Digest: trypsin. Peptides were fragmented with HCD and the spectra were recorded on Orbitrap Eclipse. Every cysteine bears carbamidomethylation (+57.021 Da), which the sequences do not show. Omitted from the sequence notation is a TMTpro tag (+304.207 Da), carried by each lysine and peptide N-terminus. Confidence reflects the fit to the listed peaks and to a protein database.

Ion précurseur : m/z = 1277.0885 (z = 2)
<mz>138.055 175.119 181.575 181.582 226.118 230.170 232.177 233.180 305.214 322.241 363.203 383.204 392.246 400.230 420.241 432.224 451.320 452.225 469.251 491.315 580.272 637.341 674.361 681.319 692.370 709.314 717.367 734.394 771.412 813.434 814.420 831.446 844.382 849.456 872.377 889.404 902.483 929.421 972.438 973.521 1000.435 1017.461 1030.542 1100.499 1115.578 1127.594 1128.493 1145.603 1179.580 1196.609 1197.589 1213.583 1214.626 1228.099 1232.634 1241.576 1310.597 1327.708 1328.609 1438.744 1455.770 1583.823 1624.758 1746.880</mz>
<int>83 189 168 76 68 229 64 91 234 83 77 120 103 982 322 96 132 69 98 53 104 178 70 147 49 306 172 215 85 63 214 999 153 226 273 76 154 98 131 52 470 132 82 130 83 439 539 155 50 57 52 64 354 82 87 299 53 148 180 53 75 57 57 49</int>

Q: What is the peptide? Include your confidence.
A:
1. DCEYQQISPGAAPPPAS[Phospho]PGAR, probability 99%

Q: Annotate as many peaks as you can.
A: y1 175.12; int PGA 226.12; intact tag 305.21; int APPP 363.20; y4-NH3 383.20; a1 392.25; y4 400.23; b1 420.24; y5-H3PO4 469.25; b2 580.27; y7-H3PO4 637.34; a3 681.32; b3 709.31; y8-H3PO4 734.39; y9-H3PO4 831.45; a4 844.38; b4 872.38; y10-H3PO4 902.48; y9 929.42; a5 972.44; y11-H3PO4 973.52; b5 1000.44; y12-H3PO4 1030.54; a6 1100.50; y13-H3PO4 1127.59; b6 1128.49; a7 1213.58; y14-H3PO4 1214.63; parent-H3PO4²⁺ 1228.10; b7 1241.58; b8-H2O 1310.60; y15-H3PO4 1327.71; b8 1328.61; y16-H3PO4 1455.77; y17-H3PO4 1583.82; b12 1624.76; y18-H3PO4 1746.88

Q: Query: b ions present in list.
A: b1, b2, b3, b4, b5, b6, b7, b8 and b12.

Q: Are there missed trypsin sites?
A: Missed cleavages: none.

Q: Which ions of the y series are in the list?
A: y1, y4 and y9.